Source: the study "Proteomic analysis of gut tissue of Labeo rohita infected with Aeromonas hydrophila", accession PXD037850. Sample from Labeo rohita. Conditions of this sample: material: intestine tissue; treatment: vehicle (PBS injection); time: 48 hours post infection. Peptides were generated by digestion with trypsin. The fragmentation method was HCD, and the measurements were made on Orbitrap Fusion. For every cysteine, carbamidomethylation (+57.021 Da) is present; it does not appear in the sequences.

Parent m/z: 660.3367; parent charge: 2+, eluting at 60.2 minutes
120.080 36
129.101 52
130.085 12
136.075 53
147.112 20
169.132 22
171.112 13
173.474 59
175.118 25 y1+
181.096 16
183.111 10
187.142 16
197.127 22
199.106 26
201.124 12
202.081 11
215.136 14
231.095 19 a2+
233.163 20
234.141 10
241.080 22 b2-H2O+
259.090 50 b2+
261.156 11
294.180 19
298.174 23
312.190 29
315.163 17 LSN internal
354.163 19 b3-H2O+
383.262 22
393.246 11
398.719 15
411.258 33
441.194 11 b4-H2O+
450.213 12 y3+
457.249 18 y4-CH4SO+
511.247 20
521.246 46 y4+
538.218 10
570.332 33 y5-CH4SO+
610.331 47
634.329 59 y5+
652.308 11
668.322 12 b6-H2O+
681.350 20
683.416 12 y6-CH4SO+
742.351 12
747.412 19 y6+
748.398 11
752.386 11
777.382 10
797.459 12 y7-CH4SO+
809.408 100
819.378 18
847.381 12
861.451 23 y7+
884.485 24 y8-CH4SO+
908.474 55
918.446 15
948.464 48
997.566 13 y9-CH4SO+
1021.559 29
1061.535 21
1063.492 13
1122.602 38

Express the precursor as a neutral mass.
1318.659 Da. Working: subtract the proton mass 1.00728 from the m/z, then multiply by 2.

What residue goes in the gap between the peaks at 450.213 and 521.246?
The spacing comes out at 71.033. That corresponds to alanine (A), residue mass 71.037.

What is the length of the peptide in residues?
Peptide length = 11 residues.

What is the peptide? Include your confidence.
EELSNILAQM(ox)R
Match probability: 99%

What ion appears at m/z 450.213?
The peak at m/z 450.213 is y3+: the last 3 residues (QMR), charge 1+.

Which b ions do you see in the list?
b2.

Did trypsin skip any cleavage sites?
Count: 0.

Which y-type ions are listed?
y1, y3, y4, y5, y6 and y7.